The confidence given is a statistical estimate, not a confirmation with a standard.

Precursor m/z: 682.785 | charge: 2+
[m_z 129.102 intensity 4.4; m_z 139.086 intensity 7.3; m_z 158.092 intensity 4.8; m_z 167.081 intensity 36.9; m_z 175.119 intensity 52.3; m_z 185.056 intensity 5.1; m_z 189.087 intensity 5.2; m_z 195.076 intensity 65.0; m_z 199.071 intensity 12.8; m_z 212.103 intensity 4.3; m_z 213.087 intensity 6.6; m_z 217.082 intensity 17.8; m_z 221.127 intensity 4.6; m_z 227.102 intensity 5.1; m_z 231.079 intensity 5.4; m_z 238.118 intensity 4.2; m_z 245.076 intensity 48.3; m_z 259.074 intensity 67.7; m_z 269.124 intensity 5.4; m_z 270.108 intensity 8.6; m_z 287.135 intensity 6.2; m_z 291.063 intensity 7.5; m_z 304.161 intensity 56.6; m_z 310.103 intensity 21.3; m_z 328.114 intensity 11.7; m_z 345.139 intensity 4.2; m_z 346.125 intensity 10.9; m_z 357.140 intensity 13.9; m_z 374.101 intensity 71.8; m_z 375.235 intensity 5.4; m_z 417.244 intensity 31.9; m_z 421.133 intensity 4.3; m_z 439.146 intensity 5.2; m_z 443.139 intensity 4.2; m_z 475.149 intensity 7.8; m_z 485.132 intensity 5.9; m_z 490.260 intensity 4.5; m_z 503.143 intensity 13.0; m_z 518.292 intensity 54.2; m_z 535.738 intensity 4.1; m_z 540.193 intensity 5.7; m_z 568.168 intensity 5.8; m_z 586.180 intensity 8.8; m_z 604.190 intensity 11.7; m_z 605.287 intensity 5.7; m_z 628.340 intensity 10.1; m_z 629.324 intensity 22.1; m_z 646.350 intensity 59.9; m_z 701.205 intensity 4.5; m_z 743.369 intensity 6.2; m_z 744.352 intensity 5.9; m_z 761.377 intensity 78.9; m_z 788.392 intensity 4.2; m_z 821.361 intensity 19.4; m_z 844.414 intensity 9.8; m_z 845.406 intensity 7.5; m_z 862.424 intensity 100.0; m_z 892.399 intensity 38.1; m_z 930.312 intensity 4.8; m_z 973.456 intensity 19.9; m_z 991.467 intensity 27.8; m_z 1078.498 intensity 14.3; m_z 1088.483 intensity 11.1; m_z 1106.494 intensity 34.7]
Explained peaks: 175.119 y1 +R; 304.161 y2 +E; 417.244 y3 +I; 518.292 y4 +T; 646.350 y5 +Q; 761.377 y6 +D; 862.424 y7 +T; 991.467 y8 +E; 1106.494 y9 +D; 259.074 b2 +(-17.03)-QM(+15.99); 374.101 b3 +D; 503.143 b4 +E; 604.190 b5 +T; 158.092 y1-NH3; 287.135 y2-NH3; 628.340 y5-H2O; 629.324 y5-NH3; 743.369 y6-H2O; 744.352 y6-NH3; 844.414 y7-H2O; 845.406 y7-NH3; 973.456 y8-H2O; 1088.483 y9-H2O; 195.076 b2-CH4SO; 310.103 b3-CH4SO; 439.146 b4-CH4SO; 485.132 b4-H2O; 540.193 b5-CH4SO; 586.180 b5-H2O; 701.205 b6-H2O; 930.312 b8-H2O; 231.079 a2; 475.149 a4; 189.087 internal-TD-CO; 199.071 internal-TD-H2O; 217.082 internal-TD; 245.076 internal-DE; 328.114 internal-DET-H2O; 345.139 internal-TDQ; 346.125 internal-DET
Candidate: (-17.03)-QM(+15.99)DETDQTIER
Match confidence: 99%
Competing matches: n/a
Mods: cyclisation to pyroglutamate on the N-terminus and oxidation on M2
Formula: C53H85N15O25S
Protein match: Novel plant SNARE 1 (MpNPSN1, A0A0H5BKL0)
Residues: 146-156
Organism: Marchantia polymorpha
Measured neutral mass: 1363.555 Da
Residues the ladder does not order: Q1-M2

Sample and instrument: Species sampled: Marchantia polymorpha. Proteolytic enzyme: trypsin. These are HCD spectra acquired on Orbitrap Exploris 480.